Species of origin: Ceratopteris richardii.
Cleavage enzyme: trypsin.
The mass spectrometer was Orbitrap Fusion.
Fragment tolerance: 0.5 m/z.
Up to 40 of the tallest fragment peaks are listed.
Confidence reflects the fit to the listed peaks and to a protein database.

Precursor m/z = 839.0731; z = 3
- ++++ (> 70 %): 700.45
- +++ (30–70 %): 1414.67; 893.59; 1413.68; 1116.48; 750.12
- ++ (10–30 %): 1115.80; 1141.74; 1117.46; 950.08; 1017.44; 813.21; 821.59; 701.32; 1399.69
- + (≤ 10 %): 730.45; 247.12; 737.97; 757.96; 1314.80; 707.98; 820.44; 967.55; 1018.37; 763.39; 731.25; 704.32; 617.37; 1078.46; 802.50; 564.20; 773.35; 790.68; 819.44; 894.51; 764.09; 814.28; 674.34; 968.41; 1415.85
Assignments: 763.39 [y7]; 967.55 [y9]; 1399.69 [y13]; 700.45 [y13(2+)]; 750.12 [y14(2+)]; 893.59 [y17(2+)]; 950.08 [y18(2+)]; 1115.80 [y21(2+)]; 617.37 [b6]; 730.45 [b7]; 1017.44 [b10]; 1116.48 [b11]; 1141.74 [b22(2+)]; 968.41 [y9 13C]; 1018.37 [b10 13C]; 1117.46 [b11 13C]
Best candidate: ADVPAYLTGEVPGDYGFDPFGLSK
Confidence: highly likely, 90%
Also possible: none
Monoisotopic mass: 2514.1955 Da
Error: +0.8 ppm
Explained intensity: 58%
Backbone bonds with an ion: 8 of 23
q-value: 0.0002
Protein match: Chlorophyll a-b binding protein, chloroplastic (KP509_04G028300, A0A8T2UXT2)
Location: 77-100
Organism: Ceratopteris richardii